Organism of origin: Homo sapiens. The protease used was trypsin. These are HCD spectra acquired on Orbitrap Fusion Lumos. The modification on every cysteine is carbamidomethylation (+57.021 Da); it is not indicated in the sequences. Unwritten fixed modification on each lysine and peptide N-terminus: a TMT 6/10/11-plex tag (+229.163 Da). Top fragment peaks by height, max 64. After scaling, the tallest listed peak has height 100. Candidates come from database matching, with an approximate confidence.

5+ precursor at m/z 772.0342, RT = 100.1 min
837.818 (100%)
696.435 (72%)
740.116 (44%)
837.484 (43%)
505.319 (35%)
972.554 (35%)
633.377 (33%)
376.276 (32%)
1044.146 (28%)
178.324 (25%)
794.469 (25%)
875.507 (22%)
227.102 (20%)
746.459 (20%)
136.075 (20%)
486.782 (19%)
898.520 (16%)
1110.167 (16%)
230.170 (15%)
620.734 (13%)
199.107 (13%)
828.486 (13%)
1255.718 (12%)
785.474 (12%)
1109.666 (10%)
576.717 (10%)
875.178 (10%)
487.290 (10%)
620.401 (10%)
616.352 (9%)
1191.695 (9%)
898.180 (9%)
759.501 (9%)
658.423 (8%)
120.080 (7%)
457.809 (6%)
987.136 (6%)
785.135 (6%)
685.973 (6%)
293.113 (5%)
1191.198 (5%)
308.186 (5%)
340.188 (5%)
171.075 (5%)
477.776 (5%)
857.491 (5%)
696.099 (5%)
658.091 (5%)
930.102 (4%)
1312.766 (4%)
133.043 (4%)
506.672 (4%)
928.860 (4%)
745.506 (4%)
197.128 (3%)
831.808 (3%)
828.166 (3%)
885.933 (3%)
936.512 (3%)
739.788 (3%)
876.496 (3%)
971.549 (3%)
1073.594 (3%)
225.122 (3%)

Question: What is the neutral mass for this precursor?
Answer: 3855.135 Da = 5 × (m/z − 1.00728).

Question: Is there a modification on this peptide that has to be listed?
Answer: None to report.

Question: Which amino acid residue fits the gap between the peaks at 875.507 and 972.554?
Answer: Observed difference: 97.047. Matching residue: proline (P). Residue mass: 97.053.

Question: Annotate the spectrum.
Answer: 376.276: y1 +K | 505.319: y2 +E | 633.377: y3 +Q | 746.459: y4 +L | 875.507: y5 +E | 972.554: y6 +P | 486.782: y6^2+ | 1073.594: y7 +T | 457.809: b4^2+ | 685.973: b6^2+ +VK | 759.501: b7^2+ +F | 506.672: b7^3+ | 576.717: b9^3+ +PL | 930.102: b10^2+ +M | 620.401: b10^3+ | 658.091: b11^3+ +L | 1044.146: b12^2+ +D | 696.435: b12^3+ | 1109.666: b13^2+ +M | 740.116: b13^3+ | 1191.198: b14^2+ +Y | 794.469: b14^3+ | 1255.718: b15^2+ +E | 837.484: b15^3+ | 875.178: b16^3+ +L | 616.352: y3-NH3 | 308.186: y3-H2O^2+ | 857.491: y5-H2O | 477.776: y6-H2O^2+ | 199.107: int(TP) | 227.102: int(PE) | 293.113: int(YE) | 340.188: int(PEL) | 120.080: immonium F | 133.043: immonium C(cam) | 136.075: immonium Y | 230.170: tag ion | 620.734: b10^3+ isotope | 658.423: b11^3+ isotope | 837.818: b15^3+ isotope | 1110.167: b13^2+ isotope | 1191.695: b14^2+ isotope

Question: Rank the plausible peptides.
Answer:
* VLKDVKFPLMLDMYELCTPELQEK [0.99]

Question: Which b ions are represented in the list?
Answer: b4, b6, b7, b9, b10, b11, b12, b13, b14, b15 and b16.

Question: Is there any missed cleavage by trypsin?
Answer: 2 altogether: after K3 and K6.